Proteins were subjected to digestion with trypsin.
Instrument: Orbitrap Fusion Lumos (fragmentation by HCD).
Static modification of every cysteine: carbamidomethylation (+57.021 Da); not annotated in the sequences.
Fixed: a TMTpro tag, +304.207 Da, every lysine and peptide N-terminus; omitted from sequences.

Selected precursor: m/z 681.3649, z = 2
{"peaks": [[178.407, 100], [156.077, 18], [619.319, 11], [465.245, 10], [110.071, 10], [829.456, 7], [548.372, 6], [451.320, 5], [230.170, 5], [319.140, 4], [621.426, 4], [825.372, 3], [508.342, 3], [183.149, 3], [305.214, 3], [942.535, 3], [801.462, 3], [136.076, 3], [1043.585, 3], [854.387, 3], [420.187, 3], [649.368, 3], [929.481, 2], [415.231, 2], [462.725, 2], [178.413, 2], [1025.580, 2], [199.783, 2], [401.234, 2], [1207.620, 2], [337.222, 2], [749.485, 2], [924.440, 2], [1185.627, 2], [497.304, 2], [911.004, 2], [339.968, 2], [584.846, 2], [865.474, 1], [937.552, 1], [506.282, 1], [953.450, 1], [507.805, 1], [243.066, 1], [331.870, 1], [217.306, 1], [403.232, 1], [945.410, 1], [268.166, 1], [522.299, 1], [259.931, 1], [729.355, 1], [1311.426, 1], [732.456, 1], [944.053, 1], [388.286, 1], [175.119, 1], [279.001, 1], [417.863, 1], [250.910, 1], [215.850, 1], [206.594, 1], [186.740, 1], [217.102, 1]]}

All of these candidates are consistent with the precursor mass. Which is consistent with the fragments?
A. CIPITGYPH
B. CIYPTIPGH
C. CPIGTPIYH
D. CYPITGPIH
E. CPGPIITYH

E
The matched b and y ions number 2 for A, 2 for B, 4 for C, 2 for D and 8 for E.

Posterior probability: 99%
Peak assignments:
| m/z | ion |
|---|---|
| 156.077 | y1 |
| 619.319 | b3 |
| 465.245 | b1 |
| 110.071 | H immonium |
| 829.456 | b5 |
| 319.140 | y2 |
| 305.214 | whole tag |
| 942.535 | b6 |
| 801.462 | a5 |
| 136.076 | Y immonium |
| 1043.585 | b7 |
| 420.187 | y3 |
| 1025.580 | b7-H2O |
| 268.166 | internal GPI |